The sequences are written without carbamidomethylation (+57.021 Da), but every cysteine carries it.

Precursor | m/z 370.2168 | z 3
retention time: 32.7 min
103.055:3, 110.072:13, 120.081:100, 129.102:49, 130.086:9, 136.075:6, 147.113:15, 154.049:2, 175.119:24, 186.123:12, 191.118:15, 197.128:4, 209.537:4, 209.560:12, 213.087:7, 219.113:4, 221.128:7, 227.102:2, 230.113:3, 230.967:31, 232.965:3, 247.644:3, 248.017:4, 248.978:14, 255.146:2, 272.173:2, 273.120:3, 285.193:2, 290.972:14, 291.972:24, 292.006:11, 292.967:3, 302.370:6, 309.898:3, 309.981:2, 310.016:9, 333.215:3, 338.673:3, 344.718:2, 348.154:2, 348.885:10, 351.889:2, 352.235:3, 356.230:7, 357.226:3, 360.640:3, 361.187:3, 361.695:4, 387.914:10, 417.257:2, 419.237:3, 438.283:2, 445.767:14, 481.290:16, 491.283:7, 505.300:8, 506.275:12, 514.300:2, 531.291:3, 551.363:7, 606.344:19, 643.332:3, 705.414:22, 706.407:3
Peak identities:
y1+: 147.113
y3+: 333.215
y5+: 505.300
y6+: 606.344
y7+: 705.414
y8++: 417.257
y9++: 445.767
y10++: 481.290
b2+: 219.113
y1-H2O+: 129.102
y1-NH3+: 130.086
a2+: 191.118
int GKV: 285.193
int AGKV: 356.230
imm F: 120.081
First choice: FAGKVTTASVK, probability 0.99
Modified residues: none | Monoisotopic mass: 1107.6288 Da | Bond coverage: 8 of 10 | Protein match: Stalled ribosome sensor GCN1 (GCN1, Q92616) | Precursor neutral mass: 1107.629 Da

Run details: The sample originates from Homo sapiens. Conditions of this sample: material: cultured breast cancer cells. The proteins had been digested by trypsin. The spectra were recorded with HCD fragmentation.